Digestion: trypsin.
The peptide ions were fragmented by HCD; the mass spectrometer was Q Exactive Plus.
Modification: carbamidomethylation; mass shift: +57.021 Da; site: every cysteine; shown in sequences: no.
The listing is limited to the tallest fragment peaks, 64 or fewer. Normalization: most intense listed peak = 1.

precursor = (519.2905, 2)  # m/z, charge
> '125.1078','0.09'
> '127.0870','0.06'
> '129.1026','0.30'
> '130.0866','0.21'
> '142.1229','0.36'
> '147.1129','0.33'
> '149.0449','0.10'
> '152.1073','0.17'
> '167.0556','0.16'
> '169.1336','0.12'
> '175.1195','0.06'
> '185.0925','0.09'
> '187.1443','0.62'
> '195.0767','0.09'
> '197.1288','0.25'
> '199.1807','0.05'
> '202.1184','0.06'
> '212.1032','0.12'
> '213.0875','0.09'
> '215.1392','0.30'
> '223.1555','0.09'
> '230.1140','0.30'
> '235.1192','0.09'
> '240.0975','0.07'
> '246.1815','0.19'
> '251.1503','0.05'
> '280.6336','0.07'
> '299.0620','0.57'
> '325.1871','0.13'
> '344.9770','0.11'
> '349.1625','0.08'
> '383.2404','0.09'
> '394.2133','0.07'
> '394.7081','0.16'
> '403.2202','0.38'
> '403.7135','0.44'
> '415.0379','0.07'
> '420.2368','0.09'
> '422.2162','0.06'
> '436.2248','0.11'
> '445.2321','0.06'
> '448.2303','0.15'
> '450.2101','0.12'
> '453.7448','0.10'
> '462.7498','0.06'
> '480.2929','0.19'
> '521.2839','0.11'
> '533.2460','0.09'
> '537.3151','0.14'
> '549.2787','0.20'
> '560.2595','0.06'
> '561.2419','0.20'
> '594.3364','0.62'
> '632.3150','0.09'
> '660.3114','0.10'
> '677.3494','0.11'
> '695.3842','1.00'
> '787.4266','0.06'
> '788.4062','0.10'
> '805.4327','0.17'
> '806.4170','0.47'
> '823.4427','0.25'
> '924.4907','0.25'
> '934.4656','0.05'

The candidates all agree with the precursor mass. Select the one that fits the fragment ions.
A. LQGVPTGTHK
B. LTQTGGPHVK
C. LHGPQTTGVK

The answer is LTQTGGPHVK, option B. The b and y ion matches total 3 for A, 11 for B and 7 for C.

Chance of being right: 99%
Explained peaks:
| m/z | ion |
|---|---|
| 147.11 | y1 |
| 246.18 | y2 |
| 383.24 | y3 |
| 480.29 | y4 |
| 537.32 | y5 |
| 594.34 | y6 |
| 695.38 | y7 |
| 823.44 | y8 |
| 924.49 | y9 |
| 462.75 | y9++ |
| 215.14 | b2 |
| 129.10 | y1-H2O |
| 130.09 | y1-NH3 |
| 805.43 | y8-H2O |
| 806.42 | y8-NH3 |
| 403.22 | y8-H2O++ |
| 403.71 | y8-NH3++ |
| 453.74 | y9-H2O++ |
| 197.13 | b2-H2O |
| 325.19 | b3-H2O |
| 187.14 | a2 |
| 202.12 | internal-TQ-CO |
| 212.10 | internal-GGP |
| 230.11 | internal-TQ |
| 235.12 | internal-PH |
| 349.16 | internal-GGPH |